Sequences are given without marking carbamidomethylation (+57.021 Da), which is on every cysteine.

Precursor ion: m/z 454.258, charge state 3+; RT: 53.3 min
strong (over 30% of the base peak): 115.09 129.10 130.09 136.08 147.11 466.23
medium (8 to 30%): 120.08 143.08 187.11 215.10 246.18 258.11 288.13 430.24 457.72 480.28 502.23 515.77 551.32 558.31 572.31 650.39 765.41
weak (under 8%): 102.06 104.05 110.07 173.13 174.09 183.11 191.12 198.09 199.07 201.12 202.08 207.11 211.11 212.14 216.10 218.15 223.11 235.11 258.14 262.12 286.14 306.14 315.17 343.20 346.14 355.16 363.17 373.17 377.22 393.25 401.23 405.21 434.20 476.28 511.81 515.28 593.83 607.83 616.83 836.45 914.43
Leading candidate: RMLQRMDVLAK
Probability: 99%
Modifications: none | Formula: C57H105N19O15S2 | Matched intensity: 40% | Cleavages seen: 6 of 10 | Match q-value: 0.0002 | From protein: Proline dehydrogenase 1, mitochondrial (Prodh, Q9WU79) | Protein positions: 357-367 | Observed mass: 1359.752 Da
Matched peaks: 147.11 y1, 218.15 y2, 401.23 b3, 343.20 b5²⁺, 466.23 b7²⁺, 515.77 b8²⁺, 572.31 b9²⁺, 607.83 b10²⁺, 129.10 y1-H2O, 130.09 y1-NH3, 593.83 y10-H2O²⁺, 914.43 b7-NH3, 457.72 b7-NH3²⁺, 346.14 int. MDV, 104.05 imm(M)

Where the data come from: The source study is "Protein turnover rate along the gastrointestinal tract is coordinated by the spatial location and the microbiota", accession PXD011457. The sample comes from Mus musculus. The study measures protein turnover and expression of intestinal epithelial cell proteins in mice by in vivo stable isotope labelling over time. Five intestinal segments are compared, and germ-free mice are compared with conventionally raised mice. Recorded for this sample: fraction: SAX fraction pH 11. Protease: trypsin. Fragmentation used: HCD.